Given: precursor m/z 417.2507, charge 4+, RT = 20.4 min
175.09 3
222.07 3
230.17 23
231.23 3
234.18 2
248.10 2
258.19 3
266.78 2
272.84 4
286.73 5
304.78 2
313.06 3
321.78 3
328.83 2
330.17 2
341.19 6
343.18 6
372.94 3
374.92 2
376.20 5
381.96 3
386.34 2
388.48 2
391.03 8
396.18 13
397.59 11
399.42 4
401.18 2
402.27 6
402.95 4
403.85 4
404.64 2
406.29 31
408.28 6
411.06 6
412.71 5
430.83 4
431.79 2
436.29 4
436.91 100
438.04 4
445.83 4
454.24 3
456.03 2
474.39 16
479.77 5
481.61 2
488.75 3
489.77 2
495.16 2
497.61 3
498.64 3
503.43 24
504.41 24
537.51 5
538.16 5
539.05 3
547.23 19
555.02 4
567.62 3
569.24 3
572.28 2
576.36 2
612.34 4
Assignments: 376.20 [y_1 +K(tmt)], 396.18 [y_5^2], 474.39 [y_7^2 +GV], 436.91 [y_6-18^2]
Leading candidate: (tmt)-GREFGVTTGRK(tmt), 0.99
Formula: C67[13C]8H126N20[15N]2O20
Explained intensity: 30%
Bond coverage: 3 of 10
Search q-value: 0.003
Protein: Adenylosuccinate synthetase isozyme 2 (Adss2, P46664)
Residues: 325-335
Order not shown by the fragments: G1-F4, G5-V6, T7-R10

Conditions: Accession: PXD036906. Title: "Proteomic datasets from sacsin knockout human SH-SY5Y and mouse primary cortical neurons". Origin (species): Mus musculus. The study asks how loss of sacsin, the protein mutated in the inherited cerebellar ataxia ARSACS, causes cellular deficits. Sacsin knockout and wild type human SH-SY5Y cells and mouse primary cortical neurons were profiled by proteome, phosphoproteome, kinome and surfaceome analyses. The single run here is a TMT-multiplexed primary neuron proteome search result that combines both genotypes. Proteins were digested with trypsin. MS2 fragmentation method: CID. Expect fragment mass errors of up to 0.5 m/z.